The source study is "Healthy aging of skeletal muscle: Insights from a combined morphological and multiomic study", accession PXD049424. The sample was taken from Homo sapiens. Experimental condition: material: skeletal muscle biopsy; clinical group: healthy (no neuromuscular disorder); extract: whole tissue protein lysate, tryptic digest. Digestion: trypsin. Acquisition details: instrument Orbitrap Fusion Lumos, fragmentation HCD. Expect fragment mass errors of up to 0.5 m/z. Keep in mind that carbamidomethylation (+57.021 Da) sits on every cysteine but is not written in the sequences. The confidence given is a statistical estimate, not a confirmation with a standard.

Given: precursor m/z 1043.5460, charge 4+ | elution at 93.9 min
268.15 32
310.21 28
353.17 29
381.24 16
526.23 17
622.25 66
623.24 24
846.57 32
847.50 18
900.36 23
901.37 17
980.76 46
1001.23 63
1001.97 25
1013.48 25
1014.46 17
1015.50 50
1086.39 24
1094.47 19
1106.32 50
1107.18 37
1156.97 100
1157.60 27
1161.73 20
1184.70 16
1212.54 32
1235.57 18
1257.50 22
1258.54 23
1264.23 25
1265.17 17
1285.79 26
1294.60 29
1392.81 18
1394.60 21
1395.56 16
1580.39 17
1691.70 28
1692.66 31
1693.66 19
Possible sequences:
#1 LPGISETAMIFAGVDVTKEPIPVLPTVHYNMGGIPTNYK at M+1 (0.50)
#2 LPGISETAMIFAGVDVTKEPIPVLPTVHYN(+0.98)MGGIPTNYK (0.15)
Labelled peaks (first sequence): y5+ 622.25 | y18++ 1001.23 | y20++ 1106.32 | b19++ or y27+++ 980.76 | y15++ 846.57 | b3+ 268.15 | y15+ isotope 1692.66 | a4+ 353.17 | y2+ 310.21 | y15+ 1691.70 | y35+++ 1264.23 | b10+ 1013.48 | y5+ isotope 623.24 | b9+ 900.36 | y11+ 1257.50 | y12+ 1394.60 | y21-H2O++ 1161.73 | y10+ 1094.47 | b10+ isotope 1014.46 | y12+ isotope 1395.56 | b4+ 381.24